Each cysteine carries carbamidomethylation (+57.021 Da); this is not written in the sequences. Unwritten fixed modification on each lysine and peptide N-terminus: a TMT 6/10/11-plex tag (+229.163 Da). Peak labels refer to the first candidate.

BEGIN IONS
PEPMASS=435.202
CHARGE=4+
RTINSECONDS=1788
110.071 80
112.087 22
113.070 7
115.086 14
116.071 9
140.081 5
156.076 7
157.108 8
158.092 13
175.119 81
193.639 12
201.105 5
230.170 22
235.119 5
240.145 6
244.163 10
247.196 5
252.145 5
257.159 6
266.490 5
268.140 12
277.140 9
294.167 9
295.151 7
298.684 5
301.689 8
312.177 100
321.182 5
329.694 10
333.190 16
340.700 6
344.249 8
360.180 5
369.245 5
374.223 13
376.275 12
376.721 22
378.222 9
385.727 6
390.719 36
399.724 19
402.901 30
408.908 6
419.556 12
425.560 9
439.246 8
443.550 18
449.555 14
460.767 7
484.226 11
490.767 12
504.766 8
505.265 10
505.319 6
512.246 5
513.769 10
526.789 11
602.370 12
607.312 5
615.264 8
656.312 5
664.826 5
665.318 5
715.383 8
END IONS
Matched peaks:
mz,ion
175.119,y1
312.177,y2
484.226,y4
615.264,y5
193.639,b1(2+)
157.108,y1-H2O
158.092,y1-NH3
294.167,y2-H2O
295.151,y2-NH3
321.182,b4-H3PO4(2+)
607.312,b9-H3PO4(2+)
664.826,b10-H3PO4(2+)
110.071,Imm-H
112.087,Imm-R-NH3
230.170,cleaved tag
Shortlist:
  REGS(+79.97)RPMMGDHR: 0.99
Calculated mass: 1736.7803 Da | Cleavages seen: 5 of 11 | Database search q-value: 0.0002 | Protein match: Scaffold attachment factor B2 (SAFB2, Q14151) | Position in protein: 784-795 | Protein's organism: Homo sapiens | Precursor neutral mass: 1736.779 Da | Order not fixed by the main ion series: E2-M7, G9-D10

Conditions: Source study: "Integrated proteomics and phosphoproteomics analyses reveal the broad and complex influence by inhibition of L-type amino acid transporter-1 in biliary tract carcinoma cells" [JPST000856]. Sample: Homo sapiens. Digest: trypsin. Measurements were performed with Q Exactive as the instrument.